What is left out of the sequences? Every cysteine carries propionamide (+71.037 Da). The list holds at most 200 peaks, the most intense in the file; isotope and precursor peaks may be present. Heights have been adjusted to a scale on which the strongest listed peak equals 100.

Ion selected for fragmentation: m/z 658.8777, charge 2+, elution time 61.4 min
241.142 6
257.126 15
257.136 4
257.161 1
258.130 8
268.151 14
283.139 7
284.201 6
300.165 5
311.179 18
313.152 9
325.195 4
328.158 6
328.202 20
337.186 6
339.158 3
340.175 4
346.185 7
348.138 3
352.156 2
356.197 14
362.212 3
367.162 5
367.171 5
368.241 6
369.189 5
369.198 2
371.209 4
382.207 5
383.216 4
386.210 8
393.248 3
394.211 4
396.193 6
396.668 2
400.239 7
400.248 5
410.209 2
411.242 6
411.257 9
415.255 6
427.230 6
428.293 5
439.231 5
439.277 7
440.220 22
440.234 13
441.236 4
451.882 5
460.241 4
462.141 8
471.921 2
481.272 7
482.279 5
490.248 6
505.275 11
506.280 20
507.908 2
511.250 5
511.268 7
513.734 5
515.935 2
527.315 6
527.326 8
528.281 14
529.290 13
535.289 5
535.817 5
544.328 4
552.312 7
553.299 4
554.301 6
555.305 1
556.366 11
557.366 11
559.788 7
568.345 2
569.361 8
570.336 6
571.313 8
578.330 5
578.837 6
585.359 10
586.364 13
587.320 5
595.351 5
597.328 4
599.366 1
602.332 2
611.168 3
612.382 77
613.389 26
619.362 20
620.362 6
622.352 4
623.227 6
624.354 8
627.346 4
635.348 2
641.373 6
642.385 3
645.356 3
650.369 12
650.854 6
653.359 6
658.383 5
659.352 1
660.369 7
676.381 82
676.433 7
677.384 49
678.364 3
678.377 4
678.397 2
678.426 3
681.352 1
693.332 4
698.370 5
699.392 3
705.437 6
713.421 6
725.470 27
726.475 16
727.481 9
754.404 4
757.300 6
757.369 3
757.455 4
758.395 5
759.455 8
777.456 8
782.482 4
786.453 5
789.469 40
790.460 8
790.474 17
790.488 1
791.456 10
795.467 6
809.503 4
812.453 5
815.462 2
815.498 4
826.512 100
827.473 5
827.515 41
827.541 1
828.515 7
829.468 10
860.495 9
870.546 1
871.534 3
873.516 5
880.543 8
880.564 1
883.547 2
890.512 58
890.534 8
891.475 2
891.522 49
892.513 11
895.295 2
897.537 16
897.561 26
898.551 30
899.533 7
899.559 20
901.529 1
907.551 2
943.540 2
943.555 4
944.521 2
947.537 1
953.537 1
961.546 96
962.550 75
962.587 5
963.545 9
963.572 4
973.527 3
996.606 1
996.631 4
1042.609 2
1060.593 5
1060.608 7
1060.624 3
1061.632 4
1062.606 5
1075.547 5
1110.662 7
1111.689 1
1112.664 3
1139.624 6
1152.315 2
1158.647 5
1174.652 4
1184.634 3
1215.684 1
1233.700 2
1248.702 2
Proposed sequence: AANVATLGLLM[Oxidation]AR 99%
Formula: C56H101N17O17S | Calculated monoisotopic mass: 1315.7282 Da | Precursor mass error: +9.6 ppm | Matched intensity: 51% | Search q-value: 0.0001 | Protein: Neurochondrin (NCDN, Q9UBB6) | Residues: 566-578 | Neutral mass: 1315.741 Da | Order not fixed by the main ion series: L10-R13
Peaks accounted for: y4 506.280 | y5 619.362 | y6 676.381 | y7 789.469 | y8 890.512 | y9 961.546 | y9++ 481.272 | y10 1060.608 | y11 1174.652 | b3 257.126 | b4 356.197 | b5 427.230 | b6 528.281 | b7 641.373 | b8 698.370 | y5-NH3 602.332 | y6-CH4SO 612.382 | y7-CH4SO 725.470 | y8-CH4SO 826.512 | y9-H2O 943.540 | y9-NH3 944.521 | y10-H2O 1042.609 | y11-CH4SO 1110.662 | y11-H2O++ 578.837 | b5-NH3 410.209 | b6-NH3 511.250 | b8-NH3 681.352 | parent-NH3++ 650.369 | y6-CH4SO isotope 613.389 | y5 isotope 620.362 | y6 isotope 677.384 | y7-CH4SO isotope 726.475 | y7-CH4SO 2nd isotope 727.481 | y7 isotope 790.474 | y8-CH4SO isotope 827.515 | y8-CH4SO 2nd isotope 828.515 | y8 isotope 891.522 | y9 isotope 962.550 | y9 2nd isotope 963.545

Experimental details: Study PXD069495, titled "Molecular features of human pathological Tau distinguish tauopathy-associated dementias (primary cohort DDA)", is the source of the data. Source organism: Homo sapiens. Experimental condition: material: cerebral cortex; clinical group: Alzheimer disease; extract: sarkosyl-insoluble fraction. Digest: trypsin. MS instrument: timsTOF Pro.